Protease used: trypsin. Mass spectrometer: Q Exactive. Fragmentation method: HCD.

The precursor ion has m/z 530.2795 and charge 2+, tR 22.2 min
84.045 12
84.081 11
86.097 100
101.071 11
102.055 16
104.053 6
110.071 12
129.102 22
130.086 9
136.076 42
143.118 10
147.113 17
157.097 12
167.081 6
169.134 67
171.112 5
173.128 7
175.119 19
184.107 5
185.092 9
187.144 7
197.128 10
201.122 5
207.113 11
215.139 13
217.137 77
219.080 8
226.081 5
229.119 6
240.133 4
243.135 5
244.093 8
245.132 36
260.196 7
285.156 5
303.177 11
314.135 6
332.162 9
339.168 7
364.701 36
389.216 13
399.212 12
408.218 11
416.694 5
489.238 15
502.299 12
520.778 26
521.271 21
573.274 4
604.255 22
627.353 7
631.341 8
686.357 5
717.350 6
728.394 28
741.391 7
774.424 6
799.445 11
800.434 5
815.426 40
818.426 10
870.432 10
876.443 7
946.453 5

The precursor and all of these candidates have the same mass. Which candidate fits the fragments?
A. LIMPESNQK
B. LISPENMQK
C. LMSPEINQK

Pick C, LMSPEINQK.

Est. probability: 99%
Peak labels:
147.113	y1 +K
389.216	y3 +NQ
502.299	y4 +I
631.341	y5 +E
728.394	y6 +P
364.701	y6^2
815.426	y7 +S
408.218	y7^2
245.132	b2 +LM
332.162	b3 +S
129.102	y1-H2O
130.086	y1-NH3
399.212	y7-H2O^2
217.137	a2
521.271	precursor-H2O^2
157.097	internal SP-CO
167.081	internal SP-H2O
185.092	internal SP
215.139	internal EI-CO
219.080	internal MS
243.135	internal EI
314.135	internal SPE
84.045	E-H2O immonium
84.081	K-NH3 immonium
86.097	L/I immonium
101.071	Q immonium
102.055	E immonium
104.053	M immonium